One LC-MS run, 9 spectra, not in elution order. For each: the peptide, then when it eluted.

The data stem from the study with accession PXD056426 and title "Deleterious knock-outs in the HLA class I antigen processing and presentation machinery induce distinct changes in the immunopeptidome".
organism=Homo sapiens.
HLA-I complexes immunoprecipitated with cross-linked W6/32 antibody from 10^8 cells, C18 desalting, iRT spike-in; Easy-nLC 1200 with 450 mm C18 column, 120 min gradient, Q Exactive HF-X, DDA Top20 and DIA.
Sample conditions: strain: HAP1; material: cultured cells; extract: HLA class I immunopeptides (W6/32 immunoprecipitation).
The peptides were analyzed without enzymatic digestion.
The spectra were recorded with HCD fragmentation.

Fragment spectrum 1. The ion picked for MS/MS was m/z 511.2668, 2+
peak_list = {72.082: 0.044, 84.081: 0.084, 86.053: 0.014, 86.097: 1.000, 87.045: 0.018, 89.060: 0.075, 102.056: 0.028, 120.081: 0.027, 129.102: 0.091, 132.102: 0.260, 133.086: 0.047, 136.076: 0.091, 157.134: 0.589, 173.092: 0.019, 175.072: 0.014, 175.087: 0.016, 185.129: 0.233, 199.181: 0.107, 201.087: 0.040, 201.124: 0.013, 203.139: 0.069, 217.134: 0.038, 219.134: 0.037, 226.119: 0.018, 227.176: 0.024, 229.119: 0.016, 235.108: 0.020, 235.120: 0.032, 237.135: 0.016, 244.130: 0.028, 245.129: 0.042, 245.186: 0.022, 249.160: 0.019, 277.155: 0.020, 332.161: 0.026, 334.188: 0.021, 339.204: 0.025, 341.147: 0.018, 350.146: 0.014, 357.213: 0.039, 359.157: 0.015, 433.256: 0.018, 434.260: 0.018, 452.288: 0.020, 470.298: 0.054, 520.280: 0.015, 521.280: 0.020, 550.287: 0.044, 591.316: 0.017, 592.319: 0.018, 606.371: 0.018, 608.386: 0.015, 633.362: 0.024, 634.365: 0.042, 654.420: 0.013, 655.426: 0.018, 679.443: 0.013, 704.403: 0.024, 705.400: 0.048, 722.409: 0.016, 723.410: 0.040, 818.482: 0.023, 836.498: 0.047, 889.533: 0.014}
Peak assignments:
86.097,imm(L/I)
102.056,imm(E)
120.081,imm(F)
132.102,y1
173.092,a2
201.087,b2
201.124,y2-H2O
219.134,y2
332.161,int(PFS)
341.147,b4-H2O
359.157,b4
550.287,y5
Call: AETGIPFSSL - 99%
Retention time: 105.3 min

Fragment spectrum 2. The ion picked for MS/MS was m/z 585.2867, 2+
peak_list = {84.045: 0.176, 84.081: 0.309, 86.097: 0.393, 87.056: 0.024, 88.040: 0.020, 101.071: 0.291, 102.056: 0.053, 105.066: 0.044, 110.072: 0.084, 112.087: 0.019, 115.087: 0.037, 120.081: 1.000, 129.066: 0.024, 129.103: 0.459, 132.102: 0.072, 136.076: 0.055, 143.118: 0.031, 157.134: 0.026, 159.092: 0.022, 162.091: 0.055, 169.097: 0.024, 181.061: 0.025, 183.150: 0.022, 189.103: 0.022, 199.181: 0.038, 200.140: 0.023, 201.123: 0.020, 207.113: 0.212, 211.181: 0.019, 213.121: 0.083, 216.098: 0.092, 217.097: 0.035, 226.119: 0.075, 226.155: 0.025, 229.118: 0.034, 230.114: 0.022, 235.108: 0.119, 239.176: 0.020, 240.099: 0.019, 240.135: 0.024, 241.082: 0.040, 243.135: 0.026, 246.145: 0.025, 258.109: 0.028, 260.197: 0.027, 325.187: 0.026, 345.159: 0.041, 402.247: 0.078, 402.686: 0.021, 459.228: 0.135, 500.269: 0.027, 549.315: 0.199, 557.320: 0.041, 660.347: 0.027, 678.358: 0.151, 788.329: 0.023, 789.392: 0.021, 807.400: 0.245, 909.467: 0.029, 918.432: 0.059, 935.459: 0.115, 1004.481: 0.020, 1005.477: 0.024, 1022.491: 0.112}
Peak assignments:
84.045,imm(E-H2O)
86.097,imm(L/I)
87.056,imm(N)
101.071,imm(Q)
102.056,imm(E)
112.087,imm(R-NH3)
120.081,imm(F)
132.102,y1
207.113,a2
216.098,int(SQ)
217.097,b2-H2O
229.118,y2-NH3
230.114,int(QE-CO)
235.108,b2
240.099,int(QE-H2O)
246.145,y2
258.109,int(QE)
345.159,b3-H2O
402.247,y3
459.228,y7-H2O++
549.315,y4
660.347,y5-H2O
678.358,y5
789.392,y6-H2O
807.400,y6
918.432,y7-NH3
935.459,y7
1004.481,y8-H2O
1005.477,y8-H2O iso1
1022.491,y8
Call: FSQEEFRNL - 99%
Retention time: 69.9 min

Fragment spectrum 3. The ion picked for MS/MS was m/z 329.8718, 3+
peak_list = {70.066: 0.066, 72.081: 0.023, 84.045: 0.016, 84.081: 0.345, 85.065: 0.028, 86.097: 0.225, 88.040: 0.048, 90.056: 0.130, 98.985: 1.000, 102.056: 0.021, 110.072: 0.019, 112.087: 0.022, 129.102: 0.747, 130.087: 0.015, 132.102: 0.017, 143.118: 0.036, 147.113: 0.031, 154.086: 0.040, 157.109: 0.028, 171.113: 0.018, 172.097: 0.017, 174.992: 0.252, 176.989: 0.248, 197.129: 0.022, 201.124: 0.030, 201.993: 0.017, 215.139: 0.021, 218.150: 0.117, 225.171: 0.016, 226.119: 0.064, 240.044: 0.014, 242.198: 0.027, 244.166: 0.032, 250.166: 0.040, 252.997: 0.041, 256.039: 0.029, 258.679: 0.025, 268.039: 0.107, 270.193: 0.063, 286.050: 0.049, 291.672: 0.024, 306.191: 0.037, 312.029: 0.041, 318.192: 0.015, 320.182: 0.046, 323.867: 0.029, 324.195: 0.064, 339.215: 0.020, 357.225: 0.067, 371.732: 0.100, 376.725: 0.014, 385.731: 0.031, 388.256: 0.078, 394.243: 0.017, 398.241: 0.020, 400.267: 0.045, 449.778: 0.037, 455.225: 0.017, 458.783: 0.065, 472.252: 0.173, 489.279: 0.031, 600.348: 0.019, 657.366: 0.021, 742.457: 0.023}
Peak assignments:
84.081,imm(K-NH3)
86.097,imm(L/I)
88.040,imm(D)
90.056,y1
112.087,imm(R-NH3)
201.124,y2-NH3
218.150,y2
242.198,a2
250.166,y5-NH3++
258.679,y5++
270.193,b2
291.672,b5-H2O++
320.182,b6-H2O++
323.867,precursor-H2O+++
324.195,precursor-NH3+++
339.215,b3-H2O
357.225,b3
376.725,b7-H2O++
385.731,b7++
388.256,y4
449.778,b8++
455.225,b4-NH3
472.252,b4
600.348,b5
657.366,b6
Call: RLSDKGLKA - 99%
Retention time: 21.0 min

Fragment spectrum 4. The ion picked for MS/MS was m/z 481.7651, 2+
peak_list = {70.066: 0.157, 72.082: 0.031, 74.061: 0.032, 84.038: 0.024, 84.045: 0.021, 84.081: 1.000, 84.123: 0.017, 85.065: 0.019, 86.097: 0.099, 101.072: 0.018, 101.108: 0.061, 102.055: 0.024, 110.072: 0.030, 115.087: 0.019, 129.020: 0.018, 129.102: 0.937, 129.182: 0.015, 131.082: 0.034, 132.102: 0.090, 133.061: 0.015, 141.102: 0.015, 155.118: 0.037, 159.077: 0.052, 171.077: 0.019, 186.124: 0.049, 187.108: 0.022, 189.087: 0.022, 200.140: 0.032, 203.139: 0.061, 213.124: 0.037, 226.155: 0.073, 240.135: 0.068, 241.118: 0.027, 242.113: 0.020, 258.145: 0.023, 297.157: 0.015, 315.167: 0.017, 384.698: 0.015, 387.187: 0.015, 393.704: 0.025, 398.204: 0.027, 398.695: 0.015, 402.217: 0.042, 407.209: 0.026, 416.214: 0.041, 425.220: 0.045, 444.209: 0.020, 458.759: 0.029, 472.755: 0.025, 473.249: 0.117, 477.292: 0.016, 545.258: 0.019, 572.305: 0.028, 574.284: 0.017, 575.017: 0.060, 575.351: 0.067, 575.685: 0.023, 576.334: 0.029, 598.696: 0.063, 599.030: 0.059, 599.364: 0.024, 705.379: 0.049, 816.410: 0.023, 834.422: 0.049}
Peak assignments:
74.061,imm(T)
84.045,imm(E-H2O)
84.081,imm(K-NH3)
86.097,imm(L/I)
101.108,a1
102.055,imm(E)
132.102,y1
203.139,y2
240.135,b2-H2O
241.118,b2-NH3
258.145,b2
297.157,int(EGK-H2O)
315.167,int(EGK)
387.187,b3
407.209,b8-H2O++
416.214,b8++
444.209,b4
472.755,precursor-H2O++
473.249,precursor-NH3++
572.305,b5
576.334,y6
705.379,y7
816.410,y8-H2O
834.422,y8
Call: KEEGKTSAL - 99%
Retention time: 15.0 min

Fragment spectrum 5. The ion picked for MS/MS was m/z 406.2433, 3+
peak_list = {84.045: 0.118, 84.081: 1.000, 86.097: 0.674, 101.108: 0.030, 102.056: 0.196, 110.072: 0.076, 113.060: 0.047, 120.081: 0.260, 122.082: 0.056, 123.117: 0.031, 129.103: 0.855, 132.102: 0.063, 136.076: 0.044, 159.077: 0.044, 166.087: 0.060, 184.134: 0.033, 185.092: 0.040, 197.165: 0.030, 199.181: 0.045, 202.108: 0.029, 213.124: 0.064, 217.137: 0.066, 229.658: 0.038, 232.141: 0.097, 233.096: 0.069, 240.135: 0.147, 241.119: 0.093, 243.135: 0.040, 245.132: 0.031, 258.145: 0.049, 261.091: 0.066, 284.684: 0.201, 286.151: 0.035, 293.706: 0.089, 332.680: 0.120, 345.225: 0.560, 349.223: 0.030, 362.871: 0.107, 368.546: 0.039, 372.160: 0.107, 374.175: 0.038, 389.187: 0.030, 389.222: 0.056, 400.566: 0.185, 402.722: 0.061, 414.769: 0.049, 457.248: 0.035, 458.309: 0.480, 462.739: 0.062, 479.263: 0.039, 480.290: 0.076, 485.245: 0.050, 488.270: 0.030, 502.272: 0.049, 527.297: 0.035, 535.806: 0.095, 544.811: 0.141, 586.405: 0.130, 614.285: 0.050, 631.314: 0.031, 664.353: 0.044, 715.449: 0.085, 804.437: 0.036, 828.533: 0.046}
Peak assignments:
84.045,imm(E-H2O)
84.081,imm(K-NH3)
86.097,imm(L/I)
101.108,a1
102.056,imm(E)
132.102,y1
217.137,int(ML-CO)
229.658,y4++
233.096,int(EM-CO)
240.135,b2-H2O
241.119,b2-NH3
243.135,int(LE)
245.132,int(ML)
258.145,b2
261.091,int(EM)
293.706,y5++
345.225,y3
349.223,y6-H2O++
372.160,b3-NH3
374.175,int(EML)
389.187,b3
400.566,precursor-NH3+++
414.769,y7++
458.309,y4
480.290,y8++
485.245,b4-NH3
502.272,b4
535.806,y9-H2O++
544.811,y9++
586.405,y5
614.285,b5-NH3
631.314,b5
715.449,y6
828.533,y7
Call: KEMLEKIGRL - 99%
Retention time: 51.8 min

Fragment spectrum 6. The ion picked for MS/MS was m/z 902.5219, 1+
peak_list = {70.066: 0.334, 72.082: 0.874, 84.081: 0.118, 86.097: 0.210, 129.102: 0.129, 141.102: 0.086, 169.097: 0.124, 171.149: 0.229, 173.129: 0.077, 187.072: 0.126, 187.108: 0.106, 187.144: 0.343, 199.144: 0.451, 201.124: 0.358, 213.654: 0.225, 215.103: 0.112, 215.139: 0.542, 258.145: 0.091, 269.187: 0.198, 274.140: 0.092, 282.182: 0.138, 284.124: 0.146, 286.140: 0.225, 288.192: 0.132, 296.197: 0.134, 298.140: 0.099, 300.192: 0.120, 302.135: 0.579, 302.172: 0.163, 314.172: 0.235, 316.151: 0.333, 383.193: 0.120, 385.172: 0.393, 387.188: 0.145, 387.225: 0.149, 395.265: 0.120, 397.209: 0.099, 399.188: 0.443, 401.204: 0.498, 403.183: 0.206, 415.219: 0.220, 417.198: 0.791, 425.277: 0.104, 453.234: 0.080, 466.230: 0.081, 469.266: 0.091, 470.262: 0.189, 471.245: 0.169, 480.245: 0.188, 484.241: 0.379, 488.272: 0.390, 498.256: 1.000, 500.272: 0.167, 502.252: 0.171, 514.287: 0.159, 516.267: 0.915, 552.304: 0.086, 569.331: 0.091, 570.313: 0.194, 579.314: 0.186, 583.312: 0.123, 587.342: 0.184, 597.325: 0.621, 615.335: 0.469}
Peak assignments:
72.082,imm(V)
86.097,imm(L/I)
187.144,a2
215.139,b2
284.124,int(SDV-H2O)
288.192,y3
298.140,int(LSD-H2O)
302.135,int(SDV)
302.172,b3
314.172,int(DVV)
316.151,int(LSD)
399.188,b4-H2O
401.204,int(SDVV)
415.219,int(LSDV)
417.198,b4
488.272,a5
498.256,b5-H2O
516.267,b5
587.342,a6
597.325,b6-H2O
615.335,b6
Call: TLSDVVVGL - 99%
Retention time: 104.3 min

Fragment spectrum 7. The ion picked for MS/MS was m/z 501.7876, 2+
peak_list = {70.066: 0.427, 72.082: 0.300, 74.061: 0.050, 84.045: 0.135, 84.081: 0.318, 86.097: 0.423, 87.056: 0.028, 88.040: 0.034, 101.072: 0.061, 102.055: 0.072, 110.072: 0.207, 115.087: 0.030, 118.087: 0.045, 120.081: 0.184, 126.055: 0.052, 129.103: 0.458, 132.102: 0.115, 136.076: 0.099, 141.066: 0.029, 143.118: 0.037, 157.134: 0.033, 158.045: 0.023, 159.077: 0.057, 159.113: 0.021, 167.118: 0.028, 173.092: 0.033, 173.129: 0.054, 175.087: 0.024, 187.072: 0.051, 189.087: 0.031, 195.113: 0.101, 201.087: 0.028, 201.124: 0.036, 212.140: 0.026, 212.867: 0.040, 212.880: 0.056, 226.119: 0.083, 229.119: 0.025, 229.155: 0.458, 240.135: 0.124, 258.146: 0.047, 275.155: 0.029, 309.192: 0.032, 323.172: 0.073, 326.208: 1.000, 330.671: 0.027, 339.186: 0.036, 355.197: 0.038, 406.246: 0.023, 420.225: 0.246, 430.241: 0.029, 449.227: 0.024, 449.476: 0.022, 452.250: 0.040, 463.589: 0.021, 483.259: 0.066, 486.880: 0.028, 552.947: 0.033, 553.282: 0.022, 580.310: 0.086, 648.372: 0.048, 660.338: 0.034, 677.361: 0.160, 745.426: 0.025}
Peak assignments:
70.066,imm(P)
84.045,imm(E-H2O)
84.081,imm(K-NH3)
86.097,imm(L/I)
101.072,imm(Q)
102.055,imm(E)
132.102,y1
167.118,int(PP-CO)
195.113,int(PP)
226.119,int(PQ)
229.155,y2
240.135,b2-H2O
258.146,b2
275.155,b5++
323.172,int(PPQ)
326.208,y3
330.671,b6-NH3++
339.186,b6++
355.197,b3
420.225,int(PPPQ)
452.250,b4
648.372,y6
660.338,b6-NH3
677.361,b6
745.426,y7
Call: KEPPPQPPL - 99%
Retention time: 51.9 min

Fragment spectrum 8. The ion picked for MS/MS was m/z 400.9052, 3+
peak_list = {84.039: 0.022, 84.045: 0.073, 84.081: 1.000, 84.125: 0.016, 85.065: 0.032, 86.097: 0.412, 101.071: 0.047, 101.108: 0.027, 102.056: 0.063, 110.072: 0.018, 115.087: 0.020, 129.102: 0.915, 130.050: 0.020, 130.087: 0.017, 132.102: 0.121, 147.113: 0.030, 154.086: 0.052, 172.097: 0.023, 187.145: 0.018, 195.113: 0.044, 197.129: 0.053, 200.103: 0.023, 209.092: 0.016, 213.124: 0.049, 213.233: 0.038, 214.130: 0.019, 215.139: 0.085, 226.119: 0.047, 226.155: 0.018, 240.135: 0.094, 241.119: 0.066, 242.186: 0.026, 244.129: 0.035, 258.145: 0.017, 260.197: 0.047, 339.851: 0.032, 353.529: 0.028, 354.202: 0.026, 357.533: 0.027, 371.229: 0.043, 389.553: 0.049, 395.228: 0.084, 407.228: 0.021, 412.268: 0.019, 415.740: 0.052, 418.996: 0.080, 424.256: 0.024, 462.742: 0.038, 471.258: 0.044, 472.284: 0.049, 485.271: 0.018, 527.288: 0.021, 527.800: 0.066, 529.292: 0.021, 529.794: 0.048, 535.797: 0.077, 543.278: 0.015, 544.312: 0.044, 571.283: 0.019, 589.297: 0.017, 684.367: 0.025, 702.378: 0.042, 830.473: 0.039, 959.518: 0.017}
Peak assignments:
84.045,imm(E-H2O)
84.081,imm(K-NH3)
86.097,imm(L/I)
101.071,imm(Q)
101.108,a1
102.056,imm(E)
132.102,y1
240.135,b2-H2O
241.119,b2-NH3
242.186,y2-H2O
258.145,b2
260.197,y2
354.202,b3-NH3
371.229,b3
395.228,precursor-NH3+++
407.228,y7-NH3++
415.740,y7++
462.742,b8-NH3++
471.258,b8++
472.284,y8++
485.271,y4-H2O
527.800,y9-H2O++
684.367,y6-H2O
702.378,y6
830.473,y7
Call: KEIKAQQDKL - 99%
Retention time: 20.2 min

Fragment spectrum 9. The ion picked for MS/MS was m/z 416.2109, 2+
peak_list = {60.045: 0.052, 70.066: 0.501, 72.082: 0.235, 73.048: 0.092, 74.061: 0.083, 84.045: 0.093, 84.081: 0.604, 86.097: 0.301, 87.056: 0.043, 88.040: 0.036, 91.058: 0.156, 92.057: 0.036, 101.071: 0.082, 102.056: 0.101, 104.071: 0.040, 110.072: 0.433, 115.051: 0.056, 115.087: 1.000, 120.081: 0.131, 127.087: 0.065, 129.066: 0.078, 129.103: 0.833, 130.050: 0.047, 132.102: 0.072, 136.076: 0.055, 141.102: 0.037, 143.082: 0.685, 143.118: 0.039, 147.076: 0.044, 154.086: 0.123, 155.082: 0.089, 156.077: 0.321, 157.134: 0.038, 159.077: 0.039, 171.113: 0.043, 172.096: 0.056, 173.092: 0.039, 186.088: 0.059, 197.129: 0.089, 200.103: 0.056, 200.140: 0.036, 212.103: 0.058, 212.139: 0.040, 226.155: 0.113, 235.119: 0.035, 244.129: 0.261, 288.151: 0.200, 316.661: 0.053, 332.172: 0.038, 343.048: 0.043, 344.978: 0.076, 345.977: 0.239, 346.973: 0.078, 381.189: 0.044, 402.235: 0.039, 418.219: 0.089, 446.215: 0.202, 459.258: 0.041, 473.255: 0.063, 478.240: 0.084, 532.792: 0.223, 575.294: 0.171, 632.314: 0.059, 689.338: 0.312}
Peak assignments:
70.066,imm(P)
84.045,imm(Q-NH3)
87.056,int(GG-CO)
101.071,imm(Q)
110.072,imm(H)
115.051,int(GG)
115.087,a2
127.087,int(GP-CO)
129.066,y1-H2O
130.050,y1-NH3
143.082,b2
147.076,y1
155.082,int(GP)
186.088,int(AGG)
200.103,b3
212.103,int(GGP)
235.119,int(PH)
244.129,y2
288.151,y5++
316.661,y6++
332.172,int(PPH)
381.189,y3
478.240,y4
575.294,y5
632.314,y6
689.338,y7
Call: AAGGPPHPQ - 99%
Retention time: 21.6 min